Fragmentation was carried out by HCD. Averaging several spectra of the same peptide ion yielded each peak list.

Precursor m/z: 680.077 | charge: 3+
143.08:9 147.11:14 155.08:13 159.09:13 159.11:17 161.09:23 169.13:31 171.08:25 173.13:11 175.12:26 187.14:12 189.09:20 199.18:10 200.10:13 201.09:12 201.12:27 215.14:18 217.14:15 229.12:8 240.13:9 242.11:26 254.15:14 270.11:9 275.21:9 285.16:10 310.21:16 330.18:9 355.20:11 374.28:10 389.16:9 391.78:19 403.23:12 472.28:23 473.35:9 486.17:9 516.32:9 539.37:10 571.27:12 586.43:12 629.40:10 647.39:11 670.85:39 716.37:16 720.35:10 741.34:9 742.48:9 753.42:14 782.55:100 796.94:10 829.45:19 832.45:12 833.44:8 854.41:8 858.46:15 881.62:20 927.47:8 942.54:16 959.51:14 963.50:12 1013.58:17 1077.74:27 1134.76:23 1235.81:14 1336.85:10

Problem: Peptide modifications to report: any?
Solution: Nope.

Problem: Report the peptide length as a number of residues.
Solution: 20 amino acid residues.

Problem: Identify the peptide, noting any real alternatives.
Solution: TSAESILTTGPVVPVIVVKK (prob. 0.99)

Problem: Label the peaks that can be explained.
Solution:
y7: 782.55
y10: 1077.74
b3-H2O: 242.11
b2-H2O: 171.08
a2: 161.09
y11: 1134.76
y8: 881.62
b2: 189.09
y7²⁺: 391.78
internal-PVI: 310.21
y1: 147.11
internal-GPV: 254.15
y12: 1235.81
b6-H2O: 571.27
y5: 586.43
internal-TGPV: 355.20
y13: 1336.85
y3: 374.28
y10²⁺: 539.37
y4: 473.35
y2: 275.21
b4: 389.16

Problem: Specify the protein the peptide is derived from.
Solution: KHG/KDPG aldolase (eda, P0A955), residues 6 to 25.

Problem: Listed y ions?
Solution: y1, y2, y3, y4, y5, y7, y8, y10, y11, y12 and y13.

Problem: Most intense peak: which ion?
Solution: mz=782.55; ion=y7; description=the last 7 residues (PVIVVKK), charge 1+

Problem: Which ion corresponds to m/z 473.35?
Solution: Assignment for m/z 473.35: y4, i.e. the last 4 residues (VVKK), charge 1+.